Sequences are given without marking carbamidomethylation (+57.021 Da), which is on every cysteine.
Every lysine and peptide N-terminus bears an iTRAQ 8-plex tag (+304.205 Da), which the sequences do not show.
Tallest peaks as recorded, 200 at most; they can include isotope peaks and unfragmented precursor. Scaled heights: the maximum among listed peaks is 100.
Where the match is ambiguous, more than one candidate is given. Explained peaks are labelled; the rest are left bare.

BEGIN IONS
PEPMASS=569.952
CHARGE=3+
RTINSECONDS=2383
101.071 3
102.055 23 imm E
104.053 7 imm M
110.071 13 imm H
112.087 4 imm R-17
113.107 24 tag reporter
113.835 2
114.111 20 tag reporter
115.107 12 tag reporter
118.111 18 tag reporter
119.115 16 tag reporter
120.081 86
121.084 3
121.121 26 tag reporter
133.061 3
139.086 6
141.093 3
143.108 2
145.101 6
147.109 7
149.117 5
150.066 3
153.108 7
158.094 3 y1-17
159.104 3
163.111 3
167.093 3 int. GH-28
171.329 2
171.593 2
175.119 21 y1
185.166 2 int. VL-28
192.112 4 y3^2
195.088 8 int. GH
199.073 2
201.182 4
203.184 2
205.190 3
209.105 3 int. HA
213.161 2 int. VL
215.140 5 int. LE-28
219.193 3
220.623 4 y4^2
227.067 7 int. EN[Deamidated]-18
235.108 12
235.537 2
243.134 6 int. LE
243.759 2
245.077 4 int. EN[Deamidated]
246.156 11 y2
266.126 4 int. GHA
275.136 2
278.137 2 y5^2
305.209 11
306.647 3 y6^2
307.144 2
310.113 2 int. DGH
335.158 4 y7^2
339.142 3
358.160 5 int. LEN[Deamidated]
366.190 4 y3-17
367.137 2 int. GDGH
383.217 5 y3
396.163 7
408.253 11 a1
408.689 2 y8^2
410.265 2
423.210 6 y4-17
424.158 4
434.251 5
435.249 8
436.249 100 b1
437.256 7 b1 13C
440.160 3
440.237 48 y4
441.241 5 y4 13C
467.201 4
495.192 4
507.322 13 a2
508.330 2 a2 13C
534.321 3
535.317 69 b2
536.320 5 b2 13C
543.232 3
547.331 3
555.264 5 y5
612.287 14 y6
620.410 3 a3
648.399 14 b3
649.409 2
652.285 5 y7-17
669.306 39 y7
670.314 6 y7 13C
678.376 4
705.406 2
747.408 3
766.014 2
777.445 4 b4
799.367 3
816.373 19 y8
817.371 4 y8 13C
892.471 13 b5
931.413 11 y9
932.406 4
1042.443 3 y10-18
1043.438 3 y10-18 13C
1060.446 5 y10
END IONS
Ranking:
1. MVLEN[Deamidated]FGGDGHAR (very strong)
Mods: deamidation on N5 | Molecular formula: C66[13C]7H114N21[15N]O23S | Matched intensity: 73% | Bond coverage: 12 of 12 | Neutral mass: 1706.834 Da | Residues the ladder does not order: none

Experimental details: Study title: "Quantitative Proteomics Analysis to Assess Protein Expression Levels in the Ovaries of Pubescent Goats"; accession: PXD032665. Derived from Capra hircus. Conditions of this sample: strain: Anhui white goat; material: ovary; itraq mix: prepubertal and pubertal ovaries. Digest: trypsin. Spectra were acquired on Q Exactive HF.